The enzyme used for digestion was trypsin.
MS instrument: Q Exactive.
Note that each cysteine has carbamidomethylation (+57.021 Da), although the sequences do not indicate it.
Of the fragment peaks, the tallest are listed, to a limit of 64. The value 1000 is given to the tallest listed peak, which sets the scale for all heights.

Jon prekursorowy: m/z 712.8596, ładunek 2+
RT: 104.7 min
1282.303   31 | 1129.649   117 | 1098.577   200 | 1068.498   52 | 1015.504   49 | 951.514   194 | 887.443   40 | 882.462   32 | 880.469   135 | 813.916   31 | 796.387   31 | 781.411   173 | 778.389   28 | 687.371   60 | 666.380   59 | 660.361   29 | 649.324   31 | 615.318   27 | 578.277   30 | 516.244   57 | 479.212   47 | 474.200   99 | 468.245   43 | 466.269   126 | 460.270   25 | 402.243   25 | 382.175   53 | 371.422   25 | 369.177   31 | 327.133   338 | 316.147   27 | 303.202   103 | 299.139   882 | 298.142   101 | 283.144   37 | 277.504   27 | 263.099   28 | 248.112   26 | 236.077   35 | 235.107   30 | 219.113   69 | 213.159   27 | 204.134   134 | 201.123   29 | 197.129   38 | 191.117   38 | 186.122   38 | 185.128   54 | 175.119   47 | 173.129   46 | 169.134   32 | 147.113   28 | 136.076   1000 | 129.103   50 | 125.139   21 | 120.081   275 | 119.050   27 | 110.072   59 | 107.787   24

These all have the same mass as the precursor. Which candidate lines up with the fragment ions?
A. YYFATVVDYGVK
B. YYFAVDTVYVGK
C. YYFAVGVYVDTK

Answer: B, YYFAVDTVYVGK. The number of matched b and y ions is 8 for A, 11 for B and 7 for C.

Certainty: almost certain
Fragment matches:
120.08  imm. F
129.10  y1-H2O
136.08  imm. Y
147.11  y1
173.13  internal TV-CO
186.12  y2-H2O
191.12  internal FA-CO
201.12  internal TV
204.13  y2
219.11  internal FA
299.14  a2
303.20  y3
316.15  internal VDT
327.13  b2
382.18  internal YFA
466.27  y4
474.20  b3
479.21  internal DTVY
666.38  y6
781.41  y7
880.47  y8
951.51  y9
1098.58  y10